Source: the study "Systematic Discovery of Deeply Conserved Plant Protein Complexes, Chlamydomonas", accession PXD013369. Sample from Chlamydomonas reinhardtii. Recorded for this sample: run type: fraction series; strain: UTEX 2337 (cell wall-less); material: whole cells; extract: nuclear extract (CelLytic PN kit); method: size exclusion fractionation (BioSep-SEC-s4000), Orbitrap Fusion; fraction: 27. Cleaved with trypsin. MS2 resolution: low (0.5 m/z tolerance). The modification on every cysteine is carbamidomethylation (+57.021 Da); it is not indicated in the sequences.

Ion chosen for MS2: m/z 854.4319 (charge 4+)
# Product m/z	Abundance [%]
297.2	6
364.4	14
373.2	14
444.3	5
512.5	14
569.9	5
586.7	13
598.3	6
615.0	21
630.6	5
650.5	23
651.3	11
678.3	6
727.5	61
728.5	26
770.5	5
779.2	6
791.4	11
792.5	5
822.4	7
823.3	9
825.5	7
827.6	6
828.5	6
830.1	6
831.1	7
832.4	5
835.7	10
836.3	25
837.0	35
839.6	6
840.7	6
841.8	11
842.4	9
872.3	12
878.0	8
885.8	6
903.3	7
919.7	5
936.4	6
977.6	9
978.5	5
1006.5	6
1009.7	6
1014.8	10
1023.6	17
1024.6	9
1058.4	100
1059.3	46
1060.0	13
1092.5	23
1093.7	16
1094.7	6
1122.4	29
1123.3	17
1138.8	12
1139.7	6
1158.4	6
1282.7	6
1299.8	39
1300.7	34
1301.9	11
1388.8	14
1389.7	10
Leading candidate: VLIAGGSPQYNAGAPPPWAELWDPAQPWAPTR selected as M+1
Assignment confidence: fairly confident, 85%
Formula: C160H229N41O43
Share of listed intensity explained: 48%
Cleavages seen: 10 of 31
Source protein: FAS1 domain-containing protein (CHLRE_16g693950v5, A0A2K3CSC7)
Observed mass: 3413.698 Da (M+1 peak)
Assigned peaks: y3 +PTR at 373.2, y4 +A at 444.3, y6 +PW at 727.5, y6(2+) at 364.4, y9 +PAQ at 1023.6, y9(2+) at 512.5, y10(2+) +D at 569.9, y17(2+) at 1009.7, y18(2+) +P at 1058.4, y20(2+) +GA at 1122.4, b7 at 598.3, b13(2+) at 615.0, b14 +A at 1299.8, b14(2+) at 650.5, b14-NH3 at 1282.7, b22(2+) or y10 at 1138.8, y6+i at 728.5, y9+i at 1024.6, b14+i at 1300.7